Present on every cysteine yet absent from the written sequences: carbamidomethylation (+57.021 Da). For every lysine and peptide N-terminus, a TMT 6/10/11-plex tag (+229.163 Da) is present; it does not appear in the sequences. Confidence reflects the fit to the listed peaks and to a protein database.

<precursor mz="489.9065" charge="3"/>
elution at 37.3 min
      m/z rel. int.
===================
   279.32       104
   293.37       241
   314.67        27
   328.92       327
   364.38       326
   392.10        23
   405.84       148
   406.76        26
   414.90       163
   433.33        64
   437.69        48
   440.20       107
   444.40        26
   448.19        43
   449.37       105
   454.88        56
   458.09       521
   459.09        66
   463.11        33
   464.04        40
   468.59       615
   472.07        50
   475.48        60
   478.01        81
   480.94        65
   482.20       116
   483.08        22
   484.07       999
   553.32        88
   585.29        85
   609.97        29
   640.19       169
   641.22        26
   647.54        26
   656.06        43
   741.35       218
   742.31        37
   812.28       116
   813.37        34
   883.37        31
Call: MSHAATSAFCR (0.99)
Elemental formula: C58[13C]4H99N18[15N]O18S2
Share of listed intensity explained: 71%
Backbone bonds with an ion: 8 of 10
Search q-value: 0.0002
Protein match: Disco interacting protein 2 homolog C (Dip2c, E9PWR4)
Species: Mus musculus
Precursor neutral mass: 1466.698 Da
Order not fixed by the main ion series: M1-S2, F9-C10
Explained peaks: 293.37 [b3++], 328.92 [b4++], 364.38 [b5++], 405.84 [b6-H2O++], 414.90 [b6++], 448.19 [b2], 449.37 [b7-H2O++], 458.09 [b7++], 482.20 [y3], 483.08 [y3 M+1], 484.07 [precursor-H2O+++], 553.32 [y4], 585.29 [b3], 640.19 [y5], 641.22 [y5 M+1], 647.54 [b10++], 741.35 [y6], 742.31 [y6 M+1], 812.28 [y7], 813.37 [y7 M+1], 883.37 [y8]

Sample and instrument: The sample comes from Mus musculus. The peptides result from digestion with trypsin. Peptide fragmentation: CID. Fragment tolerance: 0.5 m/z.